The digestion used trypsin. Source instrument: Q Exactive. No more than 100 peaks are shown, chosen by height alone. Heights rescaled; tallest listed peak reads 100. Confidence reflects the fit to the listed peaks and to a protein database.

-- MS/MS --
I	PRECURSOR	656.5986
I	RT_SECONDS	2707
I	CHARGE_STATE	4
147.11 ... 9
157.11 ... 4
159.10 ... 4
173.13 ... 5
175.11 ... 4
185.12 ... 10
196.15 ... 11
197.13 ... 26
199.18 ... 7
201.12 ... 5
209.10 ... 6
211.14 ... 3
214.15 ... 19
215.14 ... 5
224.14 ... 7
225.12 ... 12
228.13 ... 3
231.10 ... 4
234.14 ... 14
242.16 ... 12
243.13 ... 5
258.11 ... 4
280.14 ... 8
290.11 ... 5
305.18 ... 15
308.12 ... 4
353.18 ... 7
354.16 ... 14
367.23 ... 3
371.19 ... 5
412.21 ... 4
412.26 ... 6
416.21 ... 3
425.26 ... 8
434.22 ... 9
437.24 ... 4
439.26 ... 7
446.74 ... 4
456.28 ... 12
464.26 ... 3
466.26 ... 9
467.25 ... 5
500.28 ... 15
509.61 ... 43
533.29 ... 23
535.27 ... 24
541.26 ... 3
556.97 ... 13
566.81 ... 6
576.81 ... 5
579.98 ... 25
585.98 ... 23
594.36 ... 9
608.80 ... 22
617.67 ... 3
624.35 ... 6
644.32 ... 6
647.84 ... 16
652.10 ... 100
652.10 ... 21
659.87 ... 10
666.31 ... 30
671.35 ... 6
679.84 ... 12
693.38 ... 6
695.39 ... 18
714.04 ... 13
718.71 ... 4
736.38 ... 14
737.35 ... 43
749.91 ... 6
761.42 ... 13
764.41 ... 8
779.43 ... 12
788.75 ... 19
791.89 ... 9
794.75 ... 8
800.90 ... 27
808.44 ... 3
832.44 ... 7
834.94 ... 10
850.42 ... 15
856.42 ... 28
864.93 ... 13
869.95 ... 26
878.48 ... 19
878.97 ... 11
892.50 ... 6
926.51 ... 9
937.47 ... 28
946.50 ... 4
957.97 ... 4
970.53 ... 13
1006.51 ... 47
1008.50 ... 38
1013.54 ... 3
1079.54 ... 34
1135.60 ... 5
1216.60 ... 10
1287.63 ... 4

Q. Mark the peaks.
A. 652.10 (prec-H2O⁴⁺), 1006.51 (y20²⁺), 737.35 (y7), 1008.50 (y10), 1079.54 (y11), 666.31 (y6), 937.47 (y9), 856.42 (y17-NH3²⁺), 800.90 (y16²⁺), 535.27 (y5), 608.80 (y12²⁺), 214.15 (a2), 695.39 (b13-H2O²⁺), 305.18 (y3), 850.42 (y8), 736.38 (y15²⁺), 234.14 (y2), 354.16 (b3-NH3), 864.93 (y17²⁺), 970.53 (b19-H2O²⁺), 714.04 (y21³⁺), 779.43 (b7-NH3), 679.84 (y14²⁺), 225.12 (b2-NH3), 878.97 (b17-NH3²⁺), 1216.60 (y12), 659.87 (b12-H2O²⁺), 434.22 (y4), 466.26 (b4-H2O), 147.11 (y1), 791.89 (y16-H2O²⁺), 594.36 (b5-H2O), 764.41 (b14-NH3²⁺), 794.75 (y23³⁺), 280.14 (int. AAH), 353.18 (b3-H2O), 224.14 (b2-H2O), 832.44 (y24³⁺), 439.26 (b8-H2O²⁺), 644.32 (y13²⁺), 671.35 (y20³⁺), 624.35 (b11-H2O²⁺), 412.26 (int. KPSV), 209.10 (y4-NH3²⁺), 467.25 (b4-NH3), 371.19 (b3), 201.12 (int. SL), 1135.60 (b10-NH3), 173.13 (int. SL-CO), 243.13 (int. LE), 576.81 (b10²⁺), 957.97 (y19²⁺), 258.11 (int. QE), 231.10 (int. TE), 1287.63 (y13), 228.13 (int. VQ), 541.26 (int. PSVQE), 416.21 (y4-H2O), 808.44 (b15²⁺)

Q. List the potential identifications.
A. QLELKPSVQELAAHAASLAMTEASK, 99%

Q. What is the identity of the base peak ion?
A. The annotation at m/z 652.10 is prec-H2O⁴⁺, which stands for the whole peptide after loss of water.

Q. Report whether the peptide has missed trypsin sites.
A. No missed cleavages.

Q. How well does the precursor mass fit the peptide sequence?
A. The computed m/z is 656.5995; the error is therefore -1.3 ppm.

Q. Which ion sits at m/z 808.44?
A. That's b15²⁺ at m/z 808.44, in other words the first 15 residues (QLELKPSVQELAAHA), charge 2+.